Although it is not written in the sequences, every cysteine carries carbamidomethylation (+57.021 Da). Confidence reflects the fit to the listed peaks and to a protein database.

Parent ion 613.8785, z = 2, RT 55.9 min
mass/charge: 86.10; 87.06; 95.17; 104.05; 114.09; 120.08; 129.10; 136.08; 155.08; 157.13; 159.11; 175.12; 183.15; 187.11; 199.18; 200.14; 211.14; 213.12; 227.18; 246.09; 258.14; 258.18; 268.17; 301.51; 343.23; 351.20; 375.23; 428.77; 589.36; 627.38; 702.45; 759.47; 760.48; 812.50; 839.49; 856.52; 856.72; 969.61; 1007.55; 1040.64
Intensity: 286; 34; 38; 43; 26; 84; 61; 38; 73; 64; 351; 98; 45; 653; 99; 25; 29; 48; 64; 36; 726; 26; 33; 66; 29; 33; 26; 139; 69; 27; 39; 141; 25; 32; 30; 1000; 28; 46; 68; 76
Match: SVALPGLTLTVR
Chance of being right: 99%
Modified residues: none
Monoisotopic mass: 1225.7394 Da
Explained intensity: 80%
Protein's organism: Streptomyces peucetius
Order not fixed by the main ion series: S1-V2, T8-L9, T10-V11
Fragment ions: 175.12 (y1 +R) | 375.23 (y3 +TV) | 589.36 (y5 +TL) | 702.45 (y6 +L) | 759.47 (y7 +G) | 856.52 (y8 +P) | 428.77 (y8(2+)) | 969.61 (y9 +L) | 1040.64 (y10 +A) | 187.11 (b2 +SV) | 258.14 (b3 +A) | 839.49 (y8-NH3) | 159.11 (a2) | 155.08 (internal-PG) | 183.15 (internal-LP-CO) | 211.14 (internal-LP) | 268.17 (internal-LPG) | 86.10 (imm. L/I)

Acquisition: The origin of the sample is Streptomyces peucetius subsp. caesius. The sample was digested using trypsin. Acquired on Q Exactive HF with HCD.